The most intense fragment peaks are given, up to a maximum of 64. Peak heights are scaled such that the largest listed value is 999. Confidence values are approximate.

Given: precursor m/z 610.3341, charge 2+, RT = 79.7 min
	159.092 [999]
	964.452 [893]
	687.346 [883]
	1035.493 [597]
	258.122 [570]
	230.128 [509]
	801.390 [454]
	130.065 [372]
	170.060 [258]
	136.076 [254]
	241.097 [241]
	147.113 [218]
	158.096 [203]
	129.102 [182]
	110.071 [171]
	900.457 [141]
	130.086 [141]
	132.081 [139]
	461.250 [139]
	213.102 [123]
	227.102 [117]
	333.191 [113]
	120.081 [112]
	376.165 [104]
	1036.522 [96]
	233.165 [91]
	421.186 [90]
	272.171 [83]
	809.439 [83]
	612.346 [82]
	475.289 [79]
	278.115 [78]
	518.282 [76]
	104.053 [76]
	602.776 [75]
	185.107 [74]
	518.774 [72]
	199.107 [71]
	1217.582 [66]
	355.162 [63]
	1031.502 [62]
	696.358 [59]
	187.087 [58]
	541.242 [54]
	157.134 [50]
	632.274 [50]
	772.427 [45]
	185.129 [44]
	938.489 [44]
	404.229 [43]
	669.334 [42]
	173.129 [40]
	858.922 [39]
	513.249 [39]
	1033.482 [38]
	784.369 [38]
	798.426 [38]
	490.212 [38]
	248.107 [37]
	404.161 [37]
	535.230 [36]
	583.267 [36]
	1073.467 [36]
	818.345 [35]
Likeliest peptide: IAPEILDGTYK, fairly high, 90%
Mods: none
Theoretical neutral mass: 1218.6496 Da
Intensity explained: 12%
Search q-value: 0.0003
Order not fixed by the main ion series: I1-A2, E4-I5, D7-G8, T9-Y10
Ion assignments: 147.113 is y1 | 583.267 is y5 | 696.358 is y6 | 938.489 is y8 | 518.282 is y9++ | 185.129 is b2 | 809.439 is b8 | 129.102 is y1-H2O | 130.086 is y1-NH3 | 157.134 is a2 | 136.076 is immonium Y
Looks chimeric with: WAYNPEGAWK, 2+, precursor 611.29. Ions: 258.122 is b2 | 333.191 is y2 | 404.229 is y3 | 421.186 is b3 | 461.250 is y4 | 535.230 is b4 | 687.346 is y6 | 801.390 is y7 | 818.345 is b7 | 964.452 is y8 | 1035.493 is y9

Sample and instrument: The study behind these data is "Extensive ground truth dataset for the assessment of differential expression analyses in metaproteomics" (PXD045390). Proteolysis was carried out with trypsin. How were the spectra acquired? On Orbitrap Exploris 480, using HCD.